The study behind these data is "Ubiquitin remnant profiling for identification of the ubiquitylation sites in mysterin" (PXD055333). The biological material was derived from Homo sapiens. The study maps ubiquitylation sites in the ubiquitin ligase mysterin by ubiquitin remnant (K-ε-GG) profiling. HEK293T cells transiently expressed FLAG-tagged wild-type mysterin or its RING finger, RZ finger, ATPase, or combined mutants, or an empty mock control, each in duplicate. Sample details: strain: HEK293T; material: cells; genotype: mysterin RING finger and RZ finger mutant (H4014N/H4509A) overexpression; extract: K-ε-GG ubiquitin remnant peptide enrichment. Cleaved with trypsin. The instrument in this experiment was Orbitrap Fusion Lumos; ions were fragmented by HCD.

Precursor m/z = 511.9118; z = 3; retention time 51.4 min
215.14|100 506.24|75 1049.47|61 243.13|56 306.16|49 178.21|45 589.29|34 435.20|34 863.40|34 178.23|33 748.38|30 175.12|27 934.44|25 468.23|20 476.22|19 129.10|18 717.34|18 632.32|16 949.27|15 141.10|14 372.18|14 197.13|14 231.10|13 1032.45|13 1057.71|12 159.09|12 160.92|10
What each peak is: 175.12: y1 +R, 306.16: y2 +M, 435.20: y3 +E, 506.24: y4 +A, 748.38: y5 +K[GG], 863.40: y6 +D, 934.44: y7 +A, 1049.47: y8 +D, 243.13: b2 +LE, 372.18: b3 +E, 1032.45: y8-NH3, 215.14: a2
Sequence: LEELDADK[GG]AEMR (confidence 99%)
PTMs: a diglycine remnant of ubiquitin on K8
Chemical formula: C62H104N18O25S
Theoretical neutral mass: 1532.7141 Da
Precursor mass error: -0.3 ppm
Bond coverage: 10 of 11
Stretches of unproven order: L1-E2